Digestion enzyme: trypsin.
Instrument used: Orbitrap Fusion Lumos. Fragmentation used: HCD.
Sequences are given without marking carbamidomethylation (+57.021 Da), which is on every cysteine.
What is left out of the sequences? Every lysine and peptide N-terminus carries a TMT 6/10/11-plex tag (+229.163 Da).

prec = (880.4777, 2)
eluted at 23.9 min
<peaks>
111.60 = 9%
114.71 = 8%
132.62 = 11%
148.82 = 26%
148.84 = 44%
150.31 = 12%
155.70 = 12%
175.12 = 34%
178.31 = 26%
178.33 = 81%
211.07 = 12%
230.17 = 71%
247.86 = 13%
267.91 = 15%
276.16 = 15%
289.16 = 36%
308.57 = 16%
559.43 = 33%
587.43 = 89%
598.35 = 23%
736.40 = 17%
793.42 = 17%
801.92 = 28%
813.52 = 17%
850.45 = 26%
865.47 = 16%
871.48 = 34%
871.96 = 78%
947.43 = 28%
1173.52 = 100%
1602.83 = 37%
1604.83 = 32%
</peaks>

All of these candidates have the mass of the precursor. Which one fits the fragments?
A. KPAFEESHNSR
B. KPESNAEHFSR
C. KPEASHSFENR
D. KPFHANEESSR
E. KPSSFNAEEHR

Selected: C, KPEASHSFENR.

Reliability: high, 98%
Fragment matches: {"y10": 1173.52, "b1": 587.43, "prec-NH3++": 871.96, "cleaved tag": 230.17, "y2": 289.16, "prec-H2O++": 871.48, "y1": 175.12, "a1": 559.43, "y8": 947.43, "b7++": 598.35, "b9++": 736.40, "b10++": 793.42, "b3": 813.52}